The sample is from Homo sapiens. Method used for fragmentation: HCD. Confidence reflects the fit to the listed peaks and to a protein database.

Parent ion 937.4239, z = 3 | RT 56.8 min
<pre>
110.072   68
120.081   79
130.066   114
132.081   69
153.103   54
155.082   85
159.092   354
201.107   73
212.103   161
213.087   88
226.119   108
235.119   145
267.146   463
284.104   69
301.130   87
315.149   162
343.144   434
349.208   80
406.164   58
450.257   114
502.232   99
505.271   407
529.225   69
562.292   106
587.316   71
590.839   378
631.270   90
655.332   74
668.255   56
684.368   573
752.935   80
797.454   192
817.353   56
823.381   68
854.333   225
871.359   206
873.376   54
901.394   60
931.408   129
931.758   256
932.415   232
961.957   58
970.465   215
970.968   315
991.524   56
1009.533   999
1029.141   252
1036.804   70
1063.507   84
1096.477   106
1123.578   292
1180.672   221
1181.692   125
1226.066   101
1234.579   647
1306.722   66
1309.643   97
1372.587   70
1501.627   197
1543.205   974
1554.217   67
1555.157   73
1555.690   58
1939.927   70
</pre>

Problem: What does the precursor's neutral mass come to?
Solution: 2809.250 Da [(m/z − 1.00728) × 3].

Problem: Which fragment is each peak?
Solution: {"349.208": "y3 +TTK", "450.257": "y4 +T", "587.316": "y5 +H", "684.368": "y6 +P", "797.454": "y7 +L", "1009.533": "y9 +PD", "505.271": "y9++", "1123.578": "y10 +N", "562.292": "y10++", "655.332": "y11++ +W", "1939.927": "y16", "970.465": "y16++", "1063.507": "y17++ +W", "1234.579": "y20++ +PMN", "155.082": "b2 +GP", "212.103": "b3 +G", "343.144": "b4 +M", "871.359": "b8", "1096.477": "b10 +PQ", "1372.587": "b12 +FE", "1501.627": "b13 +E", "991.524": "y9-H2O", "961.957": "y16-NH3++", "1226.066": "y20-NH3++", "668.255": "b7-NH3", "854.333": "b8-NH3", "315.149": "a4", "931.758": "precursor-NH3+++", "213.087": "internal PD", "226.119": "internal PQ", "235.119": "internal PH", "301.130": "internal NW", "406.164": "internal FEE", "502.232": "internal PQFE", "529.225": "internal PMNW", "631.270": "internal PQFEE", "817.353": "internal PQFEEW", "110.072": "immonium H", "120.081": "immonium F", "159.092": "immonium W", "970.968": "y16++ isotope"}

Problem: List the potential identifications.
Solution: GPGMPMNWPQFEEWNPDLPHTTTK
Est. probability: 90%

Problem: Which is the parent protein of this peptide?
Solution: Protein kinase C and casein kinase substrate in neurons protein 1 (PACSIN1, Q9BY11), residues 292 to 315.

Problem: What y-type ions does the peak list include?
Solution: y3, y4, y5, y6, y7, y9, y10, y11, y16, y17 and y20.